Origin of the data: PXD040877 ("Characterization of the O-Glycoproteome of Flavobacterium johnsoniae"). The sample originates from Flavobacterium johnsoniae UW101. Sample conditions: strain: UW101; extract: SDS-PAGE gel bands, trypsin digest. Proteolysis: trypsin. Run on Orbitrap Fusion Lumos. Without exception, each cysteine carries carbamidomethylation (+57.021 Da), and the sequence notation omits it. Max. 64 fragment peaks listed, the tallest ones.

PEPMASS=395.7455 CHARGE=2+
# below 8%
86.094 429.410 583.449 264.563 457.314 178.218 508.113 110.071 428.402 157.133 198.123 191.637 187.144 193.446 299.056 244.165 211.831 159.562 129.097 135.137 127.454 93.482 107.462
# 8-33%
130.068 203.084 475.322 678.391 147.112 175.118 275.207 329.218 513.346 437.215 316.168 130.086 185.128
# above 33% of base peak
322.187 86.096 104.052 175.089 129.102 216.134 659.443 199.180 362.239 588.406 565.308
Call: MALLSKK - 0.99
Modifications: none
Share of listed intensity explained: 62%
Bonds covered: 6 of 6
Source protein: GldL (gldL, A5FIS9)
Location: 1-7
Protein's organism: Flavobacterium johnsoniae
Neutral mass: 789.476 Da
Explained peaks: Imm-L/I at 86.096, Imm-M at 104.052, a2 at 175.089, y1-H2O at 129.102, int SK at 216.134, y6 at 659.443, y3 at 362.239, y5 at 588.406, b2 at 203.084, y4 at 475.322, y1 at 147.112, y2 at 275.207, int LSK at 329.218, b3 at 316.168, y1-NH3 at 130.086, int AL at 185.128, y4-H2O at 457.314, int AL-CO at 157.133, int SK-H2O at 198.123